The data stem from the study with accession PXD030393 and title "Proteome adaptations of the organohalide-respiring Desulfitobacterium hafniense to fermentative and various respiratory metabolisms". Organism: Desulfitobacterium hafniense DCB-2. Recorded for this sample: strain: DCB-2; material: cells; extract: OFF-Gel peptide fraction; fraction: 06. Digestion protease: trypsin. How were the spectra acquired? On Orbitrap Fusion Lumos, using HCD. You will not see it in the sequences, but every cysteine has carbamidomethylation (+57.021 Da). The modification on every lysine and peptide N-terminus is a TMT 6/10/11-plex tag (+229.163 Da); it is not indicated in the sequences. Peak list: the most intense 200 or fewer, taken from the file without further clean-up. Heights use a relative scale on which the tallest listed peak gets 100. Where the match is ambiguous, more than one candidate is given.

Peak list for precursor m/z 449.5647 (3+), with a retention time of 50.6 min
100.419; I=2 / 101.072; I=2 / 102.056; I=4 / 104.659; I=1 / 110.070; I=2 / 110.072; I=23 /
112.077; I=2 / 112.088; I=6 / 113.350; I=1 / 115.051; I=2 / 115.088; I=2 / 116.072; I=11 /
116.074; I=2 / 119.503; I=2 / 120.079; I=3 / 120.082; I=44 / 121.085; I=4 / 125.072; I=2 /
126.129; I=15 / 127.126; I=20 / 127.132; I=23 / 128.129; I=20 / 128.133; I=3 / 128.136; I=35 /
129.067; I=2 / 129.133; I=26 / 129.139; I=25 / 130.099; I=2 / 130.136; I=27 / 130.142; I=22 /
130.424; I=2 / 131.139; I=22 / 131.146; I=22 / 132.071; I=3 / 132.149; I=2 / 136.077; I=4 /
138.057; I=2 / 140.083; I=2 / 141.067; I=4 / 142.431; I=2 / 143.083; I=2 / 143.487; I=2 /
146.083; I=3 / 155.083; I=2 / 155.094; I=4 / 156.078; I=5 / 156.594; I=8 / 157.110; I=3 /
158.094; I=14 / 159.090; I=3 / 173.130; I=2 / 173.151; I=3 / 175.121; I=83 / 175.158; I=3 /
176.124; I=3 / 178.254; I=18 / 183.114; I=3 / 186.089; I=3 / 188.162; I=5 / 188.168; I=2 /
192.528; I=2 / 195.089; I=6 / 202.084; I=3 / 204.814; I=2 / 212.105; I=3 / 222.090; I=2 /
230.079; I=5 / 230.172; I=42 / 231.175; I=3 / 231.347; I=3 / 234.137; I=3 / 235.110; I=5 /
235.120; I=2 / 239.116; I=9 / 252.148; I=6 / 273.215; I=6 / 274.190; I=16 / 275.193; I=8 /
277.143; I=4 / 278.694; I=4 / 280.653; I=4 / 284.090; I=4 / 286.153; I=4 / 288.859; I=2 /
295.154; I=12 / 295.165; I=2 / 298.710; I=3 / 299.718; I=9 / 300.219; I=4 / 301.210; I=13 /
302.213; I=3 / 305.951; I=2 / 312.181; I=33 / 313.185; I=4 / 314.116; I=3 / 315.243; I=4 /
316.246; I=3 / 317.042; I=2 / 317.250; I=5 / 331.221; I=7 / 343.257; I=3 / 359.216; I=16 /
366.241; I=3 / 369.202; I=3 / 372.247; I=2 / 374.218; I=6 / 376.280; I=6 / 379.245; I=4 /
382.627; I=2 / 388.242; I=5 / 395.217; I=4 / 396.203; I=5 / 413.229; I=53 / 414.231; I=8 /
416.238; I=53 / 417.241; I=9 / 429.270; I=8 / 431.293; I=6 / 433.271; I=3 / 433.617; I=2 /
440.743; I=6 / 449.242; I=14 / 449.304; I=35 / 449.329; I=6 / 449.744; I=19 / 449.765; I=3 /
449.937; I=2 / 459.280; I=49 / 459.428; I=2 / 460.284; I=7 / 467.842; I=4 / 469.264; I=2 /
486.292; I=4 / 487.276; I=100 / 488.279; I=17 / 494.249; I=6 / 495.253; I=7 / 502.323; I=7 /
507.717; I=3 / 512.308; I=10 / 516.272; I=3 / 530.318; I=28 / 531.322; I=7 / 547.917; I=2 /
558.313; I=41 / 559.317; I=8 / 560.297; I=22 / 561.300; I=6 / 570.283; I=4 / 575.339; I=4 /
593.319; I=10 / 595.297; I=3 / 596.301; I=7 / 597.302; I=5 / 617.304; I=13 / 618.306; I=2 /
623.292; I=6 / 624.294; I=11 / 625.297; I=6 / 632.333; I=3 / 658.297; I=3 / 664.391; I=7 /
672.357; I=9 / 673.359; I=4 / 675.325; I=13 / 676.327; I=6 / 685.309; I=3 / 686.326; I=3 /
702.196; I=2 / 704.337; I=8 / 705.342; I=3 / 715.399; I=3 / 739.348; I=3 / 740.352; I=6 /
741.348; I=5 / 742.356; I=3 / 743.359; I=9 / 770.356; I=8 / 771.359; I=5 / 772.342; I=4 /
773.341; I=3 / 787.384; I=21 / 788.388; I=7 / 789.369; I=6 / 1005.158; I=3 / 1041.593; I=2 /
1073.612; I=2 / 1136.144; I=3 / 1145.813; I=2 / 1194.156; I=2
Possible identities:
* EGAANDFTHR [99%]
Formula: C54[13C]4H88N17[15N]O19
Calculated mass: 1345.6578 Da
Precursor mass error: +10.8 ppm
Explained intensity: 67%
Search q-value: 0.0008
Protein match: Chaperone protein HtpG (htpG, Q24VT7)
Protein positions: 372-381
Protein's organism: Desulfitobacterium hafniense
Peak annotations: {"175.121": "y1", "312.181": "y2", "156.594": "y2(2+)", "413.229": "y3", "560.297": "y4", "280.653": "y4(2+)", "675.325": "y5", "789.369": "y6", "359.216": "b1", "416.238": "b2", "487.276": "b3", "558.313": "b4", "672.357": "b5", "787.384": "b6", "157.110": "y1-H2O", "158.094": "y1-NH3", "295.154": "y2-NH3", "395.217": "y3-H2O", "396.203": "y3-NH3", "658.297": "y5-NH3", "772.342": "y6-NH3", "469.264": "b3-H2O", "770.356": "b6-NH3", "331.221": "a1", "388.242": "a2", "459.280": "a3", "530.318": "a4", "101.072": "int. GA-CO", "115.088": "int. AA-CO", "129.067": "int. GA", "143.083": "int. AA", "186.089": "int. AN", "202.084": "int. ND-CO", "230.079": "int. ND", "239.116": "int. TH", "102.056": "Imm-E", "110.072": "Imm-H", "112.088": "Imm-R-NH3", "120.082": "Imm-F", "230.172": "whole tag", "126.129": "tag reporter", "127.126": "tag reporter", "127.132": "tag reporter", "128.129": "tag reporter", "128.133": "tag reporter", "128.136": "tag reporter", "129.133": "tag reporter", "129.139": "tag reporter", "130.136": "tag reporter", "130.142": "tag reporter", "131.139": "tag reporter", "131.146": "tag reporter", "121.085": "Imm-F+i", "132.149": "tag reporter+i", "176.124": "y1+i", "231.175": "whole tag+i", "313.185": "y2+i", "414.231": "y3+i", "417.241": "b2+i", "460.284": "a3+i", "488.279": "b3+i", "531.322": "a4+i", "559.317": "b4+i", "561.300": "y4+i", "673.359": "b5+i", "676.327": "y5+i", "771.359": "b6-NH3+i", "773.341": "y6-NH3+i", "788.388": "b6+i"}